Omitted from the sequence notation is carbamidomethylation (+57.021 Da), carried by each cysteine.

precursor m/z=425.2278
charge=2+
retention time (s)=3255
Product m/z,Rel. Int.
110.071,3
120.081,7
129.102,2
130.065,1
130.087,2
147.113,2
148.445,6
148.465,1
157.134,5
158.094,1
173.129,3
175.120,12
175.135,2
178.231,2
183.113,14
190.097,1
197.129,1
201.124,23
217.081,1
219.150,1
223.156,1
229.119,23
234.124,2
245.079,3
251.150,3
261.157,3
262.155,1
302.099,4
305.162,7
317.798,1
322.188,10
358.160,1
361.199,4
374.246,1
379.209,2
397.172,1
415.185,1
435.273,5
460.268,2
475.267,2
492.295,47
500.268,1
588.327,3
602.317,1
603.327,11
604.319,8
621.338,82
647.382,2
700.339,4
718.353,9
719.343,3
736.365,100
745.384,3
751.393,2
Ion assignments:
120.081 → immonium F
158.094 → y1-NH3
175.120 → y1
201.124 → a2
217.081 → int(DE-CO)
229.119 → b2
245.079 → int(DE)
302.099 → int(DEG)
305.162 → y2-NH3
322.188 → y2
358.160 → b3
397.172 → b4-H2O
415.185 → b4
435.273 → y3
475.267 → y4-NH3
492.295 → y4
603.327 → y5-H2O
621.338 → y5
718.353 → y6-H2O
719.343 → y6-NH3
736.365 → y6
Best candidate: LDEGLFR - almost certain, 99%
Mods: none | Molecular formula: C38H60N10O12 | Mass error: +2.2 ppm | Matched intensity: 80% | Cleavages seen: 6 of 6 | Neutral mass: 848.441 Da | Residues the ladder does not order: none

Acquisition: Digestion protease: trypsin. The spectra come from Orbitrap Fusion Lumos, and fragmentation was by HCD.